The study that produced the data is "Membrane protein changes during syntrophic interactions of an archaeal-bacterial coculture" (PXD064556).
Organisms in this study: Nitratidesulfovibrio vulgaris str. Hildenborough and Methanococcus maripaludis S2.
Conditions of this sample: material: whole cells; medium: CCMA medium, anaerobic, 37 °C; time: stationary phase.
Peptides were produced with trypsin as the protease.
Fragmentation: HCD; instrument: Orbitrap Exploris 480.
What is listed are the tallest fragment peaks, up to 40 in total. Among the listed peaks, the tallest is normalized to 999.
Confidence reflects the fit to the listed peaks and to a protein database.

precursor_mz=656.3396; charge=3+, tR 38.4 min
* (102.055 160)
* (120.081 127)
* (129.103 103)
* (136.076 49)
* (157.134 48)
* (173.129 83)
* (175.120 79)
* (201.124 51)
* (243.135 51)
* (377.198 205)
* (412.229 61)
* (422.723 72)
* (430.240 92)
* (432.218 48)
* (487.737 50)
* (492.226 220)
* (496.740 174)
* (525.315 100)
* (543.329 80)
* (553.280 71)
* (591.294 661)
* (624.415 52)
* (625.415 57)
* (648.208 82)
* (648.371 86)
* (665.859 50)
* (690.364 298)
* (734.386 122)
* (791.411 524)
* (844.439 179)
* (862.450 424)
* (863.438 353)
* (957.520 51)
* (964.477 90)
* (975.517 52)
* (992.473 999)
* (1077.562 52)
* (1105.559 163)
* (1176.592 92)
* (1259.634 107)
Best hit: ALRYTEEEIATVVDAMR
Posterior probability: 99%
Modified residues: none; Monoisotopic mass: 1965.9830 Da; Precursor error: +7.1 ppm; Matched intensity: 85%; Bond coverage: 10 of 16; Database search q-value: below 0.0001; Order not fixed by the main ion series: A1-E6, A15-M16
Labelled peaks:
imm E: 102.055
imm Y: 136.076
a2: 157.134
internal-TV-CO: 173.129
y1: 175.120
internal-TV: 201.124
internal-EI: 243.135
y3: 377.198
y8-H2O²⁺: 422.723
b7²⁺: 432.218
b8-H2O²⁺: 487.737
y4: 492.226
b8²⁺: 496.740
b9²⁺: 553.280
y5: 591.294
y6: 690.364
b6: 734.386
y7: 791.411
y8-H2O: 844.439
y8: 862.450
b7: 863.438
y9-H2O: 957.520
a8: 964.477
b8: 992.473
a9: 1077.562
b9: 1105.559
b10: 1176.592
b11-H2O: 1259.634